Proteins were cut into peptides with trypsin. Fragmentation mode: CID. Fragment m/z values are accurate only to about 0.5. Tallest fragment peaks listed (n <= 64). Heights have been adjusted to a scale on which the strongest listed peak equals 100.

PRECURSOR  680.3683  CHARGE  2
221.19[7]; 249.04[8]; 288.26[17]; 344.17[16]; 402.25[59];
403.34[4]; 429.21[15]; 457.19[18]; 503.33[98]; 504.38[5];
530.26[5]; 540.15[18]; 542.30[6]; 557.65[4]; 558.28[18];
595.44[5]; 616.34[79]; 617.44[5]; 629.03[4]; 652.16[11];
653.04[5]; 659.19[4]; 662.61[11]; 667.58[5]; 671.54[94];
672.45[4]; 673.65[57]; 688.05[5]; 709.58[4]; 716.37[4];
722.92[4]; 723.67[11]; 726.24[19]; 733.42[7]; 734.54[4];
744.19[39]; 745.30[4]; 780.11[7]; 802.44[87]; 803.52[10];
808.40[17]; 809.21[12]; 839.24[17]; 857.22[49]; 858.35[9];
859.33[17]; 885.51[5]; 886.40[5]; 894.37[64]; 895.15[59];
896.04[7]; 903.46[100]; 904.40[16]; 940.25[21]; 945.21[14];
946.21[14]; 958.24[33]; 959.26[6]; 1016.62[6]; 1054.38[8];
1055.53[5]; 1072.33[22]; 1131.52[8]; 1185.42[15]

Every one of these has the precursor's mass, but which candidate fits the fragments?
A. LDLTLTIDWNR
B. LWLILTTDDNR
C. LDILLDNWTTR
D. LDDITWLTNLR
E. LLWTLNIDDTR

D (LDDITWLTNLR). Match counts for b and y ions: 4 for A, 1 for B, 2 for C, 16 for D and 2 for E.

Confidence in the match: 99%
Fragment ions: 288.26 -> y2; 344.17 -> b3; 402.25 -> y3; 403.34 -> y3 13C; 429.21 -> a4; 457.19 -> b4; 503.33 -> y4; 504.38 -> y4 13C; 530.26 -> a5; 540.15 -> b5-H2O; 558.28 -> b5; 616.34 -> y5; 617.44 -> y5 13C; 671.54 -> p-H2O²⁺; 716.37 -> a6; 726.24 -> b6-H2O; 744.19 -> b6; 745.30 -> b6 13C; 802.44 -> y6; 803.52 -> y6 13C; 857.22 -> b7; 858.35 -> b7 13C; 885.51 -> y7-H2O; 886.40 -> y7-NH3; 903.46 -> y7; 904.40 -> y7 13C; 958.24 -> b8; 959.26 -> b8 13C; 1016.62 -> y8; 1054.38 -> b9-H2O; 1072.33 -> b9; 1131.52 -> y9; 1185.42 -> b10